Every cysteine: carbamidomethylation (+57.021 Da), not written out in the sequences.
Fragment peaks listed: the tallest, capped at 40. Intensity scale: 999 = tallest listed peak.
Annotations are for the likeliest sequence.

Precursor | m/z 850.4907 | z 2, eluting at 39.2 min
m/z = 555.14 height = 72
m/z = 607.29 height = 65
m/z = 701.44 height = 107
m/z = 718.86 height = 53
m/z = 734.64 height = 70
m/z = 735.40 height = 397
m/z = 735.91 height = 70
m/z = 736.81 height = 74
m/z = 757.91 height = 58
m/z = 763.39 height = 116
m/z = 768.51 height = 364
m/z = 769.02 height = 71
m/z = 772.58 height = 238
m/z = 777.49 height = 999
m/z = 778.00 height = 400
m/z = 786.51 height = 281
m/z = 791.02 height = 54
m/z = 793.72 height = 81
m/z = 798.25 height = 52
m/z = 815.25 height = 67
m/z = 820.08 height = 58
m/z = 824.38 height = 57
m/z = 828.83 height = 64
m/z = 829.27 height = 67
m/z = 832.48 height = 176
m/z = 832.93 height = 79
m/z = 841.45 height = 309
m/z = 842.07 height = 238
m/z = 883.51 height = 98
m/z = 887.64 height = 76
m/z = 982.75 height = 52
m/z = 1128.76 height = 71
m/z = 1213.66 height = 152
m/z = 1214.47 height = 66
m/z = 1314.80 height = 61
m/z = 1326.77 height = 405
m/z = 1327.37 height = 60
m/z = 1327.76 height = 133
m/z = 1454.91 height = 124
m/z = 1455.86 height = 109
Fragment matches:
y12^2 701.44
b14-18^2 768.51
y6 772.58
b14^2 777.49
y14^2 815.25
precursor-18^2 841.45
y7 887.64
y8-18 982.75
y9 1128.76
b11 1213.66
b11 iso1 1214.47
y11 1314.80
b12 1326.77
b13 1454.91
b13 iso1 1455.86
Peptide: ANLSSVQIDRELKVK
Confidence in the match: 99%
Next best: -
Mods: none; Formula: C73H130N22O24; Theoretical neutral mass: 1698.9628 Da; Precursor mass error: +2.4 ppm; Cleavages seen: 10 of 14; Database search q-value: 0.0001; Observed mass: 1698.967 Da; Stretches of unproven order: N2-L3, S5-V6, Q7-I8, R10-E11

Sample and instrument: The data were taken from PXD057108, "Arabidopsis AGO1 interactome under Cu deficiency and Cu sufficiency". This one is from Arabidopsis thaliana. The sample: strain: Col-0; material: seedlings; time: 12 days growth; extract: Strep-Tactin affinity purification of TST-AGO1 complexes. The digest was prepared with trypsin. Instrument and fragmentation method: Orbitrap Fusion, CID. Expect fragment mass errors of up to 0.5 m/z.